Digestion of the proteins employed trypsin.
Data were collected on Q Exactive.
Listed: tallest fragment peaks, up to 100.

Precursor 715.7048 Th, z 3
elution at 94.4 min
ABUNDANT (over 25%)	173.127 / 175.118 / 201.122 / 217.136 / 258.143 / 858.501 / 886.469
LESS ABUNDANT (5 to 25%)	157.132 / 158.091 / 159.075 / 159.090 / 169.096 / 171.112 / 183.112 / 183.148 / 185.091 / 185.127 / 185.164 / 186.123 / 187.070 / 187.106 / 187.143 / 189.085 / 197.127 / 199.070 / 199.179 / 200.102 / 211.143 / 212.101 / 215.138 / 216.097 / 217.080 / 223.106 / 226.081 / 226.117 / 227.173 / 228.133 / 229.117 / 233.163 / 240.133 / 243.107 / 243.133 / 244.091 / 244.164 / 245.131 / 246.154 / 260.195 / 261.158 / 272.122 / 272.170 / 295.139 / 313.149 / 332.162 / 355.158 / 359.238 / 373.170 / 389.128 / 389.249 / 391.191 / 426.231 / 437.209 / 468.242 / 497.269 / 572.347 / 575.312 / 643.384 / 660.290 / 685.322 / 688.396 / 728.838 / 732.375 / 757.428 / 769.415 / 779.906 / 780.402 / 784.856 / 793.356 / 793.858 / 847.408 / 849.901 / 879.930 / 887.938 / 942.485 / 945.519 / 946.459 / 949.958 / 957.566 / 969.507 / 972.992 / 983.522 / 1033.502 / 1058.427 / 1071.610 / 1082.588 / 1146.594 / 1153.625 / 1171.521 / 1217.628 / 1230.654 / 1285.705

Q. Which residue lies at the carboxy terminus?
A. K (lysine).

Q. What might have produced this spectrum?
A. SLGLSESGEDVNVGILADGGKK
Match probability: 99%
Other contenders: none

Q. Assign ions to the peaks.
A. {"y4": 389.249, "y6": 575.312, "y7": 688.396, "y9": 858.501, "y10": 957.566, "y11": 1071.610, "y13": 1285.705, "y16++": 779.906, "y18++": 887.938, "y20++": 972.992, "b2": 201.122, "b3": 258.143, "b2-H2O": 183.112, "b3-H2O": 240.133, "a2": 173.127, "ADG internal": 244.091, "SGED internal": 389.128, "y16++ M+1": 780.402}

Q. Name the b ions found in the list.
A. b2 and b3.

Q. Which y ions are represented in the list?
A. y4, y6, y7, y9, y10, y11, y13, y16, y18 and y20.

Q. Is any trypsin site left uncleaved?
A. The enzyme failed to cut after K21, giving a count of 1.

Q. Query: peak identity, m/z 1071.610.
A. It is y11 at m/z 1071.610: the last 11 residues (NVGILADGGKK), charge 1+.